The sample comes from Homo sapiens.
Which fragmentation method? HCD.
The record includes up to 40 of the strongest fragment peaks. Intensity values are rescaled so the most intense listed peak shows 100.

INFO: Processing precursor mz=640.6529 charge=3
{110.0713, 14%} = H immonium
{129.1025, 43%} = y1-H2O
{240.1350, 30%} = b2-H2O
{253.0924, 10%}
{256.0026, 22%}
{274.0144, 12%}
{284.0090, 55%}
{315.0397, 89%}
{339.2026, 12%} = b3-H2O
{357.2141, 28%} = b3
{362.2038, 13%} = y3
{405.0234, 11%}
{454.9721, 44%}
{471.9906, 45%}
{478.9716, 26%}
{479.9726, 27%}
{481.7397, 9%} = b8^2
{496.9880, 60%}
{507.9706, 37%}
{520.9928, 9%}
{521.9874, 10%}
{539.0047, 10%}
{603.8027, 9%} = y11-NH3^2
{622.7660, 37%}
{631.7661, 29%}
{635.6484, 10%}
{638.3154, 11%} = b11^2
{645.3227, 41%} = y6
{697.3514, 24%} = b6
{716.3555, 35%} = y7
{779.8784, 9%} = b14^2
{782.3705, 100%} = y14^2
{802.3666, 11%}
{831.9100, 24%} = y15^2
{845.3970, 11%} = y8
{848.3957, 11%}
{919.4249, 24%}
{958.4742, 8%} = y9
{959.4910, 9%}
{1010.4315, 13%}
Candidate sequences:
  KEVPQDQHLEAPADQSK (prob. 99%)
Elemental formula: C81H130N24O30
Backbone bonds with an ion: 8 of 16
From protein: Small ribosomal subunit protein mS23 (MRPS23, Q9Y3D9)
Species: Homo sapiens
Precursor neutral mass: 1918.937 Da